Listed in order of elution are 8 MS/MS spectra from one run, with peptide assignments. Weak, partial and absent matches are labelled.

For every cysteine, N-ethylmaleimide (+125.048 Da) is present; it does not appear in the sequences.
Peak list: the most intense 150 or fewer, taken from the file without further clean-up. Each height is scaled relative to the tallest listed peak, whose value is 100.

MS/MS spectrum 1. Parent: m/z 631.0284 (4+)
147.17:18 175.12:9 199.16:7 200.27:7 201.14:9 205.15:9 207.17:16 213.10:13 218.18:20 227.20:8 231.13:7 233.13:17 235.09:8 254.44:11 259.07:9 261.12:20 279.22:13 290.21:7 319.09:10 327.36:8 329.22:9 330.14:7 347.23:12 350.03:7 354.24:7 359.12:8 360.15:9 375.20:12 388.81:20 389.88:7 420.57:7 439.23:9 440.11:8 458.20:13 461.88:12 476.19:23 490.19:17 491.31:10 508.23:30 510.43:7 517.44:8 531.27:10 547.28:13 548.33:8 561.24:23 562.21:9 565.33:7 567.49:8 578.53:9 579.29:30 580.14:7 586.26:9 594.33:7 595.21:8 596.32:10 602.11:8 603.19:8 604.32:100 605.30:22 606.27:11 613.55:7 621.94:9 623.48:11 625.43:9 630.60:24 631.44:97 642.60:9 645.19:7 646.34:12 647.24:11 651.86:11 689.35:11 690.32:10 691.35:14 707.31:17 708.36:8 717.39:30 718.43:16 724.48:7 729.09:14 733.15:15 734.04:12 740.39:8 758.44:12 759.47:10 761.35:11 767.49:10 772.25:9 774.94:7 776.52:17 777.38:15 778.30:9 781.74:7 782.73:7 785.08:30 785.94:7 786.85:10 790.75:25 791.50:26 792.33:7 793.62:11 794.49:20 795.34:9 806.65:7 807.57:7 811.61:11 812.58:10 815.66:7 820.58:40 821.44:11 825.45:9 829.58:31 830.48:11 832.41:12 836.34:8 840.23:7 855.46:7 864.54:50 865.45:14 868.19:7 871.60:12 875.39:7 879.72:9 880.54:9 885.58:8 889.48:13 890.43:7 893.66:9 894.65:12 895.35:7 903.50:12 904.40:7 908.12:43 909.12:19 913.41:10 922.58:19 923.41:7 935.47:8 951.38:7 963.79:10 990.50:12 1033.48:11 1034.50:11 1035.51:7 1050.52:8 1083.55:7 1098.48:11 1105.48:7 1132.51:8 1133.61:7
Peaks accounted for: 147.17: y1 | 201.14: y2-NH3 | 218.18: y2 | 261.12: b2-H2O | 279.22: b2 | 290.21: b5 2+ | 329.22: y3-H2O | 347.23: y3 | 354.24: b6 2+ | 375.20: b3-H2O | 476.19: y4 | 490.19: b4-H2O | 508.23: b4 | 547.28: y5 | 561.24: b5-H2O | 579.29: b5 | 580.14: b5 isotope | 594.33: y11 2+ | 604.32: y6 | 605.30: y6 isotope | 651.86: y12 2+ | 689.35: b6-H2O | 707.31: b6 | 708.36: b6 isotope | 717.39: y7 | 718.43: y7 isotope | 820.58: b14-H2O 2+ | 829.58: b14 2+ | 864.54: y8 or y15 2+ | 908.12: y16 2+ | 935.47: y9 | 1033.48: y10-NH3 | 1050.52: y10
Potential peptides:
1. [Acetyl]-VHNDAQSFDYDHDAFLGAEEAK, 85%
2. none of these, 15%

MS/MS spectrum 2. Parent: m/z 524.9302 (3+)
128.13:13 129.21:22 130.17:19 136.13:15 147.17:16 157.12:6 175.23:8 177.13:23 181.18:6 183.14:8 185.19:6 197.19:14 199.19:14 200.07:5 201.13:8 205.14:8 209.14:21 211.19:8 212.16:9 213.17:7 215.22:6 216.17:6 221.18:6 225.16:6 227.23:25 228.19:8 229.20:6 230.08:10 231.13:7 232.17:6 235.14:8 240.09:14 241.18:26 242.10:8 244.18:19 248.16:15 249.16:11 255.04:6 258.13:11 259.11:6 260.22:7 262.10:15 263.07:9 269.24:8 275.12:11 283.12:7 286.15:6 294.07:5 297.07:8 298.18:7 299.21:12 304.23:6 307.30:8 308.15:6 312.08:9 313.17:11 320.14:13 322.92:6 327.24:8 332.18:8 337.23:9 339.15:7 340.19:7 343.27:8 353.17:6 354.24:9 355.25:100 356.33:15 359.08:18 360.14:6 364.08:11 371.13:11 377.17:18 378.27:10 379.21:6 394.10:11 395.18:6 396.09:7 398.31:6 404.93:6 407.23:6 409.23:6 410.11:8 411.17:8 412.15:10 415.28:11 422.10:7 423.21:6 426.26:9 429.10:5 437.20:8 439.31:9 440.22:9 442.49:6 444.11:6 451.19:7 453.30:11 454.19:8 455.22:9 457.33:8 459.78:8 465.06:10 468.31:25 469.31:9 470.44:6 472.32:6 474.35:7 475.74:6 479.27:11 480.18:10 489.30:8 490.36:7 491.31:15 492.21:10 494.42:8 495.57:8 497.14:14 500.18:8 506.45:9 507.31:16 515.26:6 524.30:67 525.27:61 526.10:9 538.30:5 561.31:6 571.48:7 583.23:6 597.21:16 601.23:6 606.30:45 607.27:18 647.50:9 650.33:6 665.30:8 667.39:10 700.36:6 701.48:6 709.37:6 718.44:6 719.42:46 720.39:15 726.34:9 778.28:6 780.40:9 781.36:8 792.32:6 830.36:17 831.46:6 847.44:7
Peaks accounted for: 128.13: a1 | 147.17: y1 | 199.19: a2 | 209.14: b2-H2O | 227.23: b2 | 248.16: y2 | 327.24: a3 | 337.23: b3-H2O | 355.25: b3 | 356.33: b3 isotope | 377.17: y3 | 468.31: b4 | 469.31: b4 isotope | 491.31: y4 | 606.30: y5 | 607.27: y5 isotope | 719.42: y6 | 720.39: y6 isotope | 726.34: b6 | 847.44: y7
Potential peptides:
1. [Acetyl]-IAQLEEQLDNETK, 85%
2. none of these, 15%

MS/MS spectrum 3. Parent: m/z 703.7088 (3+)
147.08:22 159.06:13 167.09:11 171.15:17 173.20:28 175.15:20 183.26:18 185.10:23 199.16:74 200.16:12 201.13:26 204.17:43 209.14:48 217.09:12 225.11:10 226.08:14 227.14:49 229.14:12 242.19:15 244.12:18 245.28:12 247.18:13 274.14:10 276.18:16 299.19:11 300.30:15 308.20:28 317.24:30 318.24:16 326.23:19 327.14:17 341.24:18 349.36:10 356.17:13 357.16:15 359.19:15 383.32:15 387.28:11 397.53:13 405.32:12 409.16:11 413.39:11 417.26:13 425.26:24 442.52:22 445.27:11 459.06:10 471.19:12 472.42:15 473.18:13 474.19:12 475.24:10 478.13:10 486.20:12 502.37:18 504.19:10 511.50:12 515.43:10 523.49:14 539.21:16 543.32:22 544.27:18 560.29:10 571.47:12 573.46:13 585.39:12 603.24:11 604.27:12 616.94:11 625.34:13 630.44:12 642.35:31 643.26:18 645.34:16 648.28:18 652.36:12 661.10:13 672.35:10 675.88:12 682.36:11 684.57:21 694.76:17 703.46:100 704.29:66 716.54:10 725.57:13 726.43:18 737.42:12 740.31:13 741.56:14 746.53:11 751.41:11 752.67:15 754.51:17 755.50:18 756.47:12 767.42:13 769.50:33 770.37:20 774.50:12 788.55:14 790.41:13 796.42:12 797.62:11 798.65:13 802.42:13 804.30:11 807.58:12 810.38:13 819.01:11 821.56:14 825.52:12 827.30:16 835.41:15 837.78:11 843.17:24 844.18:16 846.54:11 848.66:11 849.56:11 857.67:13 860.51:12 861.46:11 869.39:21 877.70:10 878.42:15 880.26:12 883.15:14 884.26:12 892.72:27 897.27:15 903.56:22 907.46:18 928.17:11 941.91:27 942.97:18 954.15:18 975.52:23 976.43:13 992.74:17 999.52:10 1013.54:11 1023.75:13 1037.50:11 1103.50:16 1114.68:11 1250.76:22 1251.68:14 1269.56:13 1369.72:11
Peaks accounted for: 147.08: y1 | 199.16: a2 | 204.17: y2 | 209.14: b2-H2O or y4 2+ | 227.14: b2 | 299.19: y3-H2O | 308.20: b3-H2O | 317.24: y3 | 326.23: b3 | 425.26: b4 | 515.43: y5 | 625.34: b11 2+ | 630.44: y6 | 769.50: y14 2+ | 843.17: y15 2+ | 860.51: y8 | 892.72: y16 2+ | 897.27: b16 2+ | 941.91: y17 2+ | 975.52: y9 | 976.43: y9 isotope | 992.74: y18 2+ | 1103.50: y10
Potential peptides:
1. [Delta:H(2)C(2)]-VTVVFSTVFKDDDDVVIGK, 80%
2. none of these, 20%

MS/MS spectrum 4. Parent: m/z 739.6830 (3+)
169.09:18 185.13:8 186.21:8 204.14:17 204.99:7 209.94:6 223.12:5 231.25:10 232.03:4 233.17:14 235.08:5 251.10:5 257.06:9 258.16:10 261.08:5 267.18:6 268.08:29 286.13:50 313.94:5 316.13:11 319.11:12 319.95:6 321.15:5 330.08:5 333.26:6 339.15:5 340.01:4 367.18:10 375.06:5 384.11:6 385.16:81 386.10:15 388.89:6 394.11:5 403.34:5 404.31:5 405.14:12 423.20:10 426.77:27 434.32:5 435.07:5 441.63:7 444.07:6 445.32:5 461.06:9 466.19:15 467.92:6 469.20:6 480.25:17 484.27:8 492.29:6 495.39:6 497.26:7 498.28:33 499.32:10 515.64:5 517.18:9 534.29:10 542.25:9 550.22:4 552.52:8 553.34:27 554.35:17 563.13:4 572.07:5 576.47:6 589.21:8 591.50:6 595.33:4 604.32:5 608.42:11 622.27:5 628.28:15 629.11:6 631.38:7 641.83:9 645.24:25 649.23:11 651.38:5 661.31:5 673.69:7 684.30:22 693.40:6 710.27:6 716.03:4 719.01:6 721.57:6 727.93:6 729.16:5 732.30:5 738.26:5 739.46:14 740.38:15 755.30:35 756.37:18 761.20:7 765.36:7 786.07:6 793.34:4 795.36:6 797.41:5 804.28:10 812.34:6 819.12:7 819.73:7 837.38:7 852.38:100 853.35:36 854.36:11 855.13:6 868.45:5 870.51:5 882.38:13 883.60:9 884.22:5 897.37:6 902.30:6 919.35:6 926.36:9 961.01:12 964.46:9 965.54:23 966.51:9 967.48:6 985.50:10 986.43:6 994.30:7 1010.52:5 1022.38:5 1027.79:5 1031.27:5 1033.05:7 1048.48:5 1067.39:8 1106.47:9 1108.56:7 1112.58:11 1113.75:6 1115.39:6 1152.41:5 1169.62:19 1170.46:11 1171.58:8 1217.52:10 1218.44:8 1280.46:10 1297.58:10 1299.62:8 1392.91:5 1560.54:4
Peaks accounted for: 204.14: y2 | 258.16: a2 | 268.08: b2-H2O | 286.13: b2 | 319.11: y3 | 367.18: b3-H2O | 385.16: b3 | 386.10: b3 isotope | 426.77: y8 2+ | 466.19: y4 | 480.25: b4-H2O | 498.28: b4 | 499.32: b4 isotope | 553.34: y5 or b9 2+ | 628.28: b5-NH3 | 629.11: b5-NH3 isotope | 645.24: b5 | 649.23: y12 2+ | 684.30: y6 | 755.30: y7 | 756.37: y7 isotope | 852.38: y8 | 853.35: y8 isotope | 965.54: y9 | 1048.48: b8 | 1112.58: y10 | 1113.75: y10 isotope | 1169.62: y11 | 1170.46: y11 isotope | 1297.58: y12
Potential peptides:
1. [Acetyl]-ENVIFFQQGM[Oxidation]LPAMSFDGK, 85%
2. none of these, 15%

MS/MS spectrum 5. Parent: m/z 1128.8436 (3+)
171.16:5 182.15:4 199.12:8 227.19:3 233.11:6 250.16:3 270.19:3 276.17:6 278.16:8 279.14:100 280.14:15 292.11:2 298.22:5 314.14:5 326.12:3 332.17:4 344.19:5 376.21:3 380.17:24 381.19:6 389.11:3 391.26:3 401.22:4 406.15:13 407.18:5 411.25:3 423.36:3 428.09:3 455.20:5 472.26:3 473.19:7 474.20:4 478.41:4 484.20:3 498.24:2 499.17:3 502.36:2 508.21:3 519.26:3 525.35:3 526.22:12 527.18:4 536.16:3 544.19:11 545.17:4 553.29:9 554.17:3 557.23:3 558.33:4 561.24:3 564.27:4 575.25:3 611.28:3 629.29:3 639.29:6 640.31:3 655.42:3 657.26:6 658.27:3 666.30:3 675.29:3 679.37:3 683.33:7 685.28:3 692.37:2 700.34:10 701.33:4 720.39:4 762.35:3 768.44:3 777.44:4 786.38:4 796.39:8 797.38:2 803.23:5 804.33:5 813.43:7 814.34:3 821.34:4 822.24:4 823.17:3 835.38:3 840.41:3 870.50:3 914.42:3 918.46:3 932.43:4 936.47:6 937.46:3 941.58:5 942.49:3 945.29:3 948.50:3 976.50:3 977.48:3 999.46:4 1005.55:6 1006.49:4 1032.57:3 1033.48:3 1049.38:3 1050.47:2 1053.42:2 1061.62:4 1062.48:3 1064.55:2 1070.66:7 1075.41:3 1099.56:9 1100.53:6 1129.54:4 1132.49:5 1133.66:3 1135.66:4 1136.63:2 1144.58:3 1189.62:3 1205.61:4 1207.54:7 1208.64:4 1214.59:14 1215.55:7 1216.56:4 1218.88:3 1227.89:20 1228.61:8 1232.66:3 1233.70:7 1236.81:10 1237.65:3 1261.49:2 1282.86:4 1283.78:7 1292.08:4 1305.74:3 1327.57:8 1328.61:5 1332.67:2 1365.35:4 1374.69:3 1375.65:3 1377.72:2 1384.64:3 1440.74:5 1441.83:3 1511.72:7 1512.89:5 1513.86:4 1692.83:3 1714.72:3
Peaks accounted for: 182.15: y1 | 250.16: a2 | 278.16: b2 | 279.14: y2 | 380.17: y3 | 381.19: y3 isotope | 406.15: b3 | 407.18: b3 isotope | 553.29: b4 | 554.17: b4 isotope | 683.33: b5-NH3 | 700.34: b5 | 701.33: b5 isotope | 762.35: y7-H2O | 813.43: b6 | 814.34: b6 isotope | 870.50: b7 | 918.46: y8-H2O | 936.47: y8 | 999.46: b8 | 1099.56: y9 | 1100.53: y9 isotope | 1214.59: y10 | 1215.55: y10 isotope | 1327.57: y11 | 1328.61: y11 isotope | 1374.69: b11 | 1375.65: b11 isotope | 1440.74: y12 | 1441.83: y12 isotope | 1511.72: y13 | 1512.89: y13 isotope
Potential peptides:
1. NYQFFIGENM[Oxidation]NPDGMVALLDYREDGVTPY, 85%
2. NYQFFIGENMNPDGM[Oxidation]VALLDYREDGVTPY, 15%

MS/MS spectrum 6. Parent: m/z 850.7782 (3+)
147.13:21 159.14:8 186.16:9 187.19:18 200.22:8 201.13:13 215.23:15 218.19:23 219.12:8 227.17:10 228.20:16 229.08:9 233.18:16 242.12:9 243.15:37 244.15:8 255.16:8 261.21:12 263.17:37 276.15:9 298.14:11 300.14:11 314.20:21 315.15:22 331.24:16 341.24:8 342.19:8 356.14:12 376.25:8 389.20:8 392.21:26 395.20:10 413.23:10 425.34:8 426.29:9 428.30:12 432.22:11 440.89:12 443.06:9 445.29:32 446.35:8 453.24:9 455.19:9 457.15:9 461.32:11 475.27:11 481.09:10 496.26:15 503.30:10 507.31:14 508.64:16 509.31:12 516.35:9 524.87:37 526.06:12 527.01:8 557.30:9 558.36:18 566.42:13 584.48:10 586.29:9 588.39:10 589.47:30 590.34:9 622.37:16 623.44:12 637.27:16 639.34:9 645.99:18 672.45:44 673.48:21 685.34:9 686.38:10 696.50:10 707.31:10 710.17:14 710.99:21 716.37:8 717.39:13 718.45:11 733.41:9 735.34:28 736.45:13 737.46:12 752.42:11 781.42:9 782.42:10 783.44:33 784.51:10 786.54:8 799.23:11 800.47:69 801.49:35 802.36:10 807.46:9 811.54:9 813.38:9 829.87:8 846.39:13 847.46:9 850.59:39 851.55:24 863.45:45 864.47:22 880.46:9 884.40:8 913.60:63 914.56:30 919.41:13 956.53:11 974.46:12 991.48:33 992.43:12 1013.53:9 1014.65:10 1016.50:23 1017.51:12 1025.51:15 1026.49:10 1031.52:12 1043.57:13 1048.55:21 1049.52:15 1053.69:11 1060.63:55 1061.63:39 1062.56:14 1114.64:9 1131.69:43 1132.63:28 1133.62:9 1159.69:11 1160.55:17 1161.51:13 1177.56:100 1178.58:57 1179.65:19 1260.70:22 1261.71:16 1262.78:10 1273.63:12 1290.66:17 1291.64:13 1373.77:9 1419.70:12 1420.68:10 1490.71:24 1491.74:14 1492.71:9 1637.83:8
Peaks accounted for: 147.13: y1 | 186.16: b2 | 201.13: y2-NH3 | 218.19: y2 | 243.15: b5 2+ | 314.20: y3-NH3 | 331.24: y3 | 428.30: y4-NH3 | 432.22: b8 2+ | 445.29: y4 | 446.35: y4 isotope | 496.26: b9 2+ | 524.87: b10 2+ | 558.36: y5 | 589.47: b11 2+ | 645.99: b12 2+ | 672.45: y6 | 673.48: y6 isotope | 717.39: b7-H2O | 735.34: b7 | 736.45: b7 isotope | 782.42: y7-H2O | 783.44: y7-NH3 | 784.51: y7-NH3 isotope | 800.47: y7 | 801.49: y7 isotope | 846.39: b8-NH3 | 847.46: b8-NH3 isotope | 863.45: b8 | 864.47: b8 isotope | 913.60: y8 | 914.56: y8 isotope | 974.46: b9-NH3 | 991.48: b9 | 992.43: b9 isotope | 1031.52: b10-NH3 | 1043.57: y9-NH3 | 1048.55: b10 | 1049.52: b10 isotope | 1053.69: b19 2+ | 1060.63: y9 | 1061.63: y9 isotope | 1114.64: y10-NH3 | 1131.69: y10 | 1132.63: y10 isotope | 1177.56: b11 | 1178.58: b11 isotope | 1260.70: y11 | 1261.71: y11 isotope | 1290.66: b12 | 1291.64: b12 isotope | 1373.77: y12 | 1419.70: b13 | 1420.68: b13 isotope | 1490.71: b14 | 1491.74: b14 isotope | 1637.83: b15
Potential peptides:
1. KGAIDDLQQGELEAFIQNLNLAK plus a sodium ion in place of a proton (+21.982 Da), site not determined, 90%

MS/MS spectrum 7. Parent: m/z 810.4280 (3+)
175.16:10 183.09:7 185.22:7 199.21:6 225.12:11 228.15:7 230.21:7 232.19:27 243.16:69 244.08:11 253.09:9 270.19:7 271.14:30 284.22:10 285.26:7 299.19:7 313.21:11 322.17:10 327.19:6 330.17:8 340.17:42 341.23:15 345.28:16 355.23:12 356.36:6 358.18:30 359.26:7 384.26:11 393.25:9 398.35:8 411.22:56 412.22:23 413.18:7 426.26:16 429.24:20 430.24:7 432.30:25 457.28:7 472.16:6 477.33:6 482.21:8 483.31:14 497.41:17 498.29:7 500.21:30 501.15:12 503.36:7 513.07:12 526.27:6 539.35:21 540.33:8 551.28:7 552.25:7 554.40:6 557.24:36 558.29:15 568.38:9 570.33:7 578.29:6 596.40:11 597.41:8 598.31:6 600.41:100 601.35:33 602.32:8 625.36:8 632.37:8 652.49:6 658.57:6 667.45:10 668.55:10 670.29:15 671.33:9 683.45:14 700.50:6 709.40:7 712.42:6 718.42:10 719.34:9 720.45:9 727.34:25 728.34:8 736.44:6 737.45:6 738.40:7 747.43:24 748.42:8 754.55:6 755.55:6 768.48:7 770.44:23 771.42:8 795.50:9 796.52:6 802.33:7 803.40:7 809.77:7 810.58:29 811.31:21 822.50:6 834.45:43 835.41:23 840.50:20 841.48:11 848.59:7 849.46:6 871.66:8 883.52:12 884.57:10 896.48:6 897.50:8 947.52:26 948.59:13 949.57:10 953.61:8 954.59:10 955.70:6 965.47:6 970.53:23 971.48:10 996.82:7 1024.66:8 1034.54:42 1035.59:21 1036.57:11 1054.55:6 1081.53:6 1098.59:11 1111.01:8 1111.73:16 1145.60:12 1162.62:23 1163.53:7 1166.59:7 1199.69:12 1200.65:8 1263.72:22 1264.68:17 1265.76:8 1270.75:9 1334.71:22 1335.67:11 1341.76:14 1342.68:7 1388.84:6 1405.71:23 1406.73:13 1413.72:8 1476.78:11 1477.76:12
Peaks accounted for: 175.16: y1 | 232.19: y2 | 243.16: a2 | 253.09: b2-H2O | 271.14: b2 | 327.19: y3-H2O | 330.17: a3 | 340.17: b3-H2O | 345.28: y3 | 358.18: b3 | 359.26: b3 isotope | 411.22: b4-H2O | 429.24: b4 | 430.24: b4 isotope | 432.30: y4 | 482.21: b5-H2O | 500.21: b5 | 501.15: b5 isotope | 503.36: y5 | 539.35: b12-H2O 2+ or b6-H2O | 557.24: b6 | 558.29: b6 isotope | 600.41: y6 | 601.35: y6 isotope | 625.36: b14-H2O 2+ | 632.37: y12 2+ | 670.29: b7 | 671.33: b7 isotope | 709.40: b8-H2O | 727.34: b8 | 728.34: b8 isotope | 747.43: y7 | 748.42: y7 isotope | 795.50: y16 2+ | 822.50: b9-H2O | 834.45: y8 | 835.41: y8 isotope | 840.50: b9 | 841.48: b9 isotope | 947.52: y9 | 948.59: y9 isotope | 953.61: b10 | 965.47: y20 2+ | 1024.66: b11 | 1034.54: y10 | 1035.59: y10 isotope | 1145.60: y11-NH3 | 1162.62: y11 | 1163.53: y11 isotope | 1166.59: b13 | 1263.72: y12 | 1264.68: y12 isotope | 1334.71: y13 | 1335.67: y13 isotope | 1405.71: y14 | 1406.73: y14 isotope | 1476.78: y15 | 1477.76: y15 isotope
Potential peptides:
1. [Acetyl]-DLSAAGIGLLAAATQSLSM[Oxidation]PASLGR, 80%
2. none of these, 20%

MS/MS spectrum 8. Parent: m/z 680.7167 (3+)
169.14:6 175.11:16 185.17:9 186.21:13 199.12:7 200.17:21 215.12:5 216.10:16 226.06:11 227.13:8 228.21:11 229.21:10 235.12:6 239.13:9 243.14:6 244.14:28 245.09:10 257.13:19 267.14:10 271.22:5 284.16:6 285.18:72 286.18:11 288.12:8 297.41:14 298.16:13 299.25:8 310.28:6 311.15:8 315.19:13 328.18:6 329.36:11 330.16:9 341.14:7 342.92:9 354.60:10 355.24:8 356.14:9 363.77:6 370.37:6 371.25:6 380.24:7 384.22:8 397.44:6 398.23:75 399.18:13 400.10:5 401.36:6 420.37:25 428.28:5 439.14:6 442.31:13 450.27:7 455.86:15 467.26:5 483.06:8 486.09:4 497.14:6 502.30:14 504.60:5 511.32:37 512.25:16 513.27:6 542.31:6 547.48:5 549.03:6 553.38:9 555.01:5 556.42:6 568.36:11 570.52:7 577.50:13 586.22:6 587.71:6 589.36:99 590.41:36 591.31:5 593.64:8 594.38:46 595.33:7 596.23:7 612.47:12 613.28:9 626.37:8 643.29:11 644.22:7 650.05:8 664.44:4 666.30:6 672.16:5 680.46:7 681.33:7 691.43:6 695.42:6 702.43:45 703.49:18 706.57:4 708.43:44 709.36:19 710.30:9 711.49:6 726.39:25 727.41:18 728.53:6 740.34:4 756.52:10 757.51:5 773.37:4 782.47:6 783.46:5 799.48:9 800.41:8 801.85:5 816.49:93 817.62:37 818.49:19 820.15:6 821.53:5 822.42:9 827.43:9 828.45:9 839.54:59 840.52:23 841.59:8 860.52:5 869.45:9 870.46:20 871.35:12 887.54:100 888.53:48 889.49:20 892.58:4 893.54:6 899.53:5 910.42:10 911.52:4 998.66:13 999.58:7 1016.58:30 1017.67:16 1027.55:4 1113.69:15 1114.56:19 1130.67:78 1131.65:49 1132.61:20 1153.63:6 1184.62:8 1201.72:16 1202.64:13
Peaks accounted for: 175.11: y1 | 257.13: a2 | 267.14: b2-H2O | 271.22: y2-NH3 | 285.18: b2 | 288.12: y2 | 380.24: b3-H2O | 384.22: y3-NH3 | 398.23: b3 | 399.18: b3 isotope | 401.36: y3 | 502.30: y4 | 511.32: b4 | 512.25: b4 isotope | 577.50: b10 2+ | 589.36: y5 | 590.41: y5 isotope | 594.38: b5-H2O | 595.33: b5-H2O isotope | 702.43: y6 | 703.49: y6 isotope | 708.43: b6-H2O | 726.39: b6 or b13 2+ | 799.48: y7-NH3 | 816.49: y7 | 817.62: y7 isotope | 821.53: b7-H2O | 822.42: b7-NH3 or y15 2+ | 839.54: b7 | 840.52: b7 isotope | 870.46: y8-NH3 | 871.35: y8-NH3 isotope | 887.54: y8 | 888.53: y8 isotope | 893.54: b8-NH3 | 1016.58: y9 | 1017.67: y9 isotope | 1130.67: y10 | 1131.65: y10 isotope | 1153.63: b10 | 1184.62: y11-NH3 | 1201.72: y11 | 1202.64: y11 isotope
Potential peptides:
1. [Acetyl]-LEILTNLANEANISTLLR, 70%
2. none of these, 30%

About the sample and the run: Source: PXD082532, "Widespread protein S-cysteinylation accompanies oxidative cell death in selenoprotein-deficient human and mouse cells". The study's record names Homo sapiens and Mus musculus. The study asks whether disrupting selenocysteine metabolism upstream of GPX4 drives oxidative cell death, measuring protein S-cysteinylation. PSTK-knockout human HT-1080 cells and Txnrd1-knockout mouse Pfa1 cells were treated with or without buthionine sulfoximine to deplete glutathione, in the presence of liproxstatin-1, and cysteinylated, NEM-capped and unmodified cysteines were quantified in the same run. Conditions of this sample: extract: in-gel tryptic digest. Proteins were subjected to digestion with trypsin. Data were collected with HCD fragmentation on Orbitrap Fusion Lumos. The fragment scans are low resolution (about ±0.5 m/z).